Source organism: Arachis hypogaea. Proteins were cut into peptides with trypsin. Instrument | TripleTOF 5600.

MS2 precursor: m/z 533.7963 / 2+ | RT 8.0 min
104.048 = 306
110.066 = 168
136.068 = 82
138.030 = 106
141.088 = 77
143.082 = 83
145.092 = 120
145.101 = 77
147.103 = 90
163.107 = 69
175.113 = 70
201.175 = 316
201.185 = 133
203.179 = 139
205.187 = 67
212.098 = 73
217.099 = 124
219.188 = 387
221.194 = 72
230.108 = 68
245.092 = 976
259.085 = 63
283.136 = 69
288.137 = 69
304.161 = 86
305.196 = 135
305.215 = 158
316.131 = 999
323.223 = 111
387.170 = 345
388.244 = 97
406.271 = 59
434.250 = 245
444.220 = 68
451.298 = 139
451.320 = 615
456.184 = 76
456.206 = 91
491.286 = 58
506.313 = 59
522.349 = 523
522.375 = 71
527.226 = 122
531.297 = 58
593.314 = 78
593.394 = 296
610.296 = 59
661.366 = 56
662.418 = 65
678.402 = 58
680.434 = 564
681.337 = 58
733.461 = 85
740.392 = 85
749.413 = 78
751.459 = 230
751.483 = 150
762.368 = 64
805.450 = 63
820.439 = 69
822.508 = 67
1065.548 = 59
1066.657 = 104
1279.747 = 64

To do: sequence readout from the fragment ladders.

Precursor record: m/z 533.7963 | charge 2+ | neutral mass 1065.578 Da.

Start at 19.018 (water plus a proton) and follow the y series from the C-terminus:
y1 451.320: +432.302 = K(+304.21)
y2 522.349: +71.029 = A
y3 593.394: +71.045 = A
y4 680.434: +87.040 = S
y5 751.459: +71.025 = A
y6 822.508: +71.049 = A
Between the last y ion and the whole peptide (MH+): 244.08 = a gap that could be D + E, or M(+15.99) + P

The b ions, taken from the N-terminus, build up from a proton (1.007):
b2 245.092: +244.085 = a gap that could be D + E, or M(+15.99) + P
b3 316.131: +71.039 = A
b4 387.170: +71.039 = A

Together the steps give <244.085>AASAAK(itraq8), with each open stretch written as its mass.

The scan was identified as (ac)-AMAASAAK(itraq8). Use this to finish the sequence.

244.085 = (ac)-AM (calculated 244.088)
Peptide mass: 1065.580 Da (calculated).

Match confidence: 0.99
Interpreted peaks:
* 451.320 = y1
* 522.349 = y2
* 593.394 = y3
* 680.434 = y4
* 751.459 = y5
* 822.508 = y6
* 245.092 = b2
* 316.131 = b3
* 387.170 = b4
* 662.418 = y4-H2O
* 733.461 = y5-H2O
* 456.184 = b5-H2O
* 527.226 = b6-H2O
* 217.099 = a2
* 288.137 = a3
* 143.082 = int AA
* 305.215 = tag ion